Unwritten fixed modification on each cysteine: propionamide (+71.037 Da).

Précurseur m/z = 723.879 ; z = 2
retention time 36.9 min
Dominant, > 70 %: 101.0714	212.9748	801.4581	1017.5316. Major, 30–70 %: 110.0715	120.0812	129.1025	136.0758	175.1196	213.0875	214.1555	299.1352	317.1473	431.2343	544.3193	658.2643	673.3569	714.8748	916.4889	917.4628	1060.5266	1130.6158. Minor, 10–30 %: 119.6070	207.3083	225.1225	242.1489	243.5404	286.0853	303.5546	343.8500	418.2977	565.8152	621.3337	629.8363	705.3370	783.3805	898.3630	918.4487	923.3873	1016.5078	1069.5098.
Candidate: TSQLTDKELAQGR (99%)
Modified residues: none | Elemental formula: C59H103N19O23 | Monoisotopic mass: 1445.7474 Da | Explained intensity: 52% | Bonds covered: 9 of 12 | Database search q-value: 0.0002 | Protein's organism: Bos taurus | Measured neutral mass: 1445.743 Da | Specificity: one end was not made by the enzyme | Stretches of unproven order: T1-S2, A10-G12
Explained peaks:
imm Q	101.0714
y1	175.1196
int. QL-CO	214.1555
int. QL	242.1489
b3-H2O	299.1352
b3	317.1473
y4	431.2343
y5	544.3193
y10++	565.8152
y11-NH3++	621.3337
y11++	629.8363
y6	673.3569
p-H2O++	714.8748
y7	801.4581
y8	916.4889
b9	1016.5078
y9	1017.5316
y10	1130.6158

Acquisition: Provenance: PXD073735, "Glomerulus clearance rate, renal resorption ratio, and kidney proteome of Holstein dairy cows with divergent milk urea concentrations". Species sampled: Bos taurus. Experimental condition: strain: German Holstein; material: kidney cortex and medulla; medium: total mixed ration, 15% crude protein. Enzyme used for proteolysis: trypsin. Spectrometer: Q Exactive HF.